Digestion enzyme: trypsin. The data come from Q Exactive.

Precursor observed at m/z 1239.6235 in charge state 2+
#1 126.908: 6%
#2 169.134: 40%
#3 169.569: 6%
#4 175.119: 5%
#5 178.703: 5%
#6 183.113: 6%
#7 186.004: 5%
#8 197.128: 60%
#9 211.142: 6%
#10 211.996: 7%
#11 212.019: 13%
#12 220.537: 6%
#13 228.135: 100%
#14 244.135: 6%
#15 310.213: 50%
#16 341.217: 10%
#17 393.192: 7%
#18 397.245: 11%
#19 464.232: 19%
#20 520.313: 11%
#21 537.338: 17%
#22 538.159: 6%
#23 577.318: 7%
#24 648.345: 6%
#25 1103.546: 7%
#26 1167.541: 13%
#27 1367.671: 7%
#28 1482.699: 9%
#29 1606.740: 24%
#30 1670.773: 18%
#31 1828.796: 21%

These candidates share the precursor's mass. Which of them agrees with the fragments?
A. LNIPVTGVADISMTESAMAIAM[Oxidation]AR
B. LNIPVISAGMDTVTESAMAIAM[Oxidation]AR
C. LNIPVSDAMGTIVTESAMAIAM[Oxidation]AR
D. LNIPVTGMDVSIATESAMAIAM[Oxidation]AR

B
Totals of matched b and y ions: 9 for A, 13 for B, 9 for C and 9 for D.

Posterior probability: 99%
Peak assignments: [(175.12, "y1"), (393.19, "y3"), (464.23, "y4"), (577.32, "y5"), (648.35, "y6"), (1167.54, "y11"), (1367.67, "y13"), (1482.70, "y14"), (1670.77, "y16"), (1828.80, "y18"), (228.14, "b2"), (341.22, "b3"), (537.34, "b5"), (520.31, "b5-NH3"), (169.13, "internal PV-CO"), (197.13, "internal PV"), (211.14, "internal IP"), (310.21, "internal IPV"), (397.25, "internal PVIS")]